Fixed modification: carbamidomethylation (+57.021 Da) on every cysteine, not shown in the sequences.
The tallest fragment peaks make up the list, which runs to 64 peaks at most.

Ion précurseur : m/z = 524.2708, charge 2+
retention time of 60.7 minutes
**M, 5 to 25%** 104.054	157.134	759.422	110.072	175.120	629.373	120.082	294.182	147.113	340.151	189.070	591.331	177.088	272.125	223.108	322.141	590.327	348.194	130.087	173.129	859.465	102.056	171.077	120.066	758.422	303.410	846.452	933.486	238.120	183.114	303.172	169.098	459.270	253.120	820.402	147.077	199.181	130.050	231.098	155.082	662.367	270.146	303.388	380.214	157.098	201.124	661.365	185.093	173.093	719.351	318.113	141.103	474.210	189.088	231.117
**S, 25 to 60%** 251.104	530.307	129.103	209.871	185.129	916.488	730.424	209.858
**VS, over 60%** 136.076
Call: MGETVANVAR [very high, 99%]
PTMs: none
Precursor mass error: +8.7 ppm
Backbone bonds with an ion: 7 of 9
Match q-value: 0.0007
Precursor neutral mass: 1046.527 Da
Order taken from the database: N7-A9
Peak labels: 175.120 -> y1, 459.270 -> y4, 530.307 -> y5, 629.373 -> y6, 730.424 -> y7, 859.465 -> y8, 916.488 -> y9, 189.070 -> b2, 318.113 -> b3, 102.056 -> Imm-E, 104.054 -> Imm-M

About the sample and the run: This sample is of Drosophila melanogaster origin. The enzyme used for digestion was trypsin. Spectra were acquired by HCD fragmentation.